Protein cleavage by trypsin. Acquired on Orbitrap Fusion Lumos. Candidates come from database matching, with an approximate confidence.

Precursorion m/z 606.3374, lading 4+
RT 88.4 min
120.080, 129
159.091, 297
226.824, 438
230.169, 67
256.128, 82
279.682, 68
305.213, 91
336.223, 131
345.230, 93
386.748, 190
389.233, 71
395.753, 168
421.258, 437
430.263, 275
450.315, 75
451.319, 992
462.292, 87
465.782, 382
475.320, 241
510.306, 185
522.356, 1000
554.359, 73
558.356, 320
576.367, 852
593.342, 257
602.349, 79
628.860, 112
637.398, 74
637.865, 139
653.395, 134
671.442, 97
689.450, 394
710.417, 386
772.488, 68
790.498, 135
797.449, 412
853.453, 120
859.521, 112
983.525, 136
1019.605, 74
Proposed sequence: (tmtpro)-GITITSAATTAFWSGMAK(tmtpro)
Probability correct: 99%
Elemental formula: C97[13C]14H178N22[15N]4O31S; Intensity explained: 62%; Bond coverage: 11 of 17; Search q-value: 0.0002; Observed mass: 2421.320 Da; Order taken from the database: G1-I2, S6-A8, T9-F12
Fragment matches:
imm F 120.08
imm W 159.09
cleaved tag 305.21
y1 451.32
b2 475.32
y2 522.36
b3-H2O 558.36
b3 576.37
y3 653.40
b4-H2O 671.44
b4 689.45
y4 710.42
b5-H2O 772.49
b5 790.50
y5 797.45
b6-H2O 859.52
y6 983.53
b8 1019.61